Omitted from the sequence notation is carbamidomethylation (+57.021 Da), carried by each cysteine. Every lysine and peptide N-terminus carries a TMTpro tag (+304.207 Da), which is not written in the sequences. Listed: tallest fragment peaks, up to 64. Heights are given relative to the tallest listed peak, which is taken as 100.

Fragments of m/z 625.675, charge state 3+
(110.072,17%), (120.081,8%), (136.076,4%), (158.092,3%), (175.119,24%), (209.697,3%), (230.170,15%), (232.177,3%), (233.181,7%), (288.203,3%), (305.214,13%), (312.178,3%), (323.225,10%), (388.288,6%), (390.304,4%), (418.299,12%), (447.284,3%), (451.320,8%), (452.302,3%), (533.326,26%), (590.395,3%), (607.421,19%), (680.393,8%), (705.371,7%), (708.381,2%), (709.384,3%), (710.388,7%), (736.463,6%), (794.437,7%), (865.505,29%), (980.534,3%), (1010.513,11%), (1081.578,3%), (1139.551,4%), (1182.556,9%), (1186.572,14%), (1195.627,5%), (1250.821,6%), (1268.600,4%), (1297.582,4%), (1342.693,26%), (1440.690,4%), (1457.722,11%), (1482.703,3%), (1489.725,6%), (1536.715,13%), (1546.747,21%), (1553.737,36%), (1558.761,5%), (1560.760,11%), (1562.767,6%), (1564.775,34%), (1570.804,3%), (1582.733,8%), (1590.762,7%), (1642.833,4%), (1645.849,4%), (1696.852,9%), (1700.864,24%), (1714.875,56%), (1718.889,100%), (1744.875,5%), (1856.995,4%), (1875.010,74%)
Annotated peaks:
175.12 y1 +R
607.42 y2 +K
736.46 y3 +E
865.51 y4 +E
980.53 y5 +D
1081.58 y6 +T
1195.63 y7 +N
1342.69 y8 +F
1457.72 y9 +D
418.30 b1 +L
533.33 b2 +D
680.39 b3 +F
794.44 b4 +N
1010.51 b6 +TD
1139.55 b7 +E
1268.60 b8 +E
158.09 y1-NH3
590.40 y2-NH3
1440.69 y9-NH3
390.30 a1
1875.01 parent
120.08 imm F
305.21 cleaved tag
Call: LDFNTDEEKR [firm, 99%]
Mods: only the fixed ones | Theoretical neutral mass: 1874.0031 Da | Backbone bonds with an ion: 9 of 9 | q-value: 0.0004 | Protein match: Exosome RNA helicase MTR4 (MTREX, A0A9F2N5P0) | Organism: Python bivittatus | Stretches of unproven order: none

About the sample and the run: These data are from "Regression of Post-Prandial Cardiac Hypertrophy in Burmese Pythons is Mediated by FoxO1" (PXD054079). Sample: Python bivittatus. Experimental condition: material: heart ventricle tissue; mixed: pooled feeding timepoints (TMT multiplex). Protease: trypsin. The instrument was Q Exactive HF-X. Charge deconvolution was applied to those fragments whose charge was readable.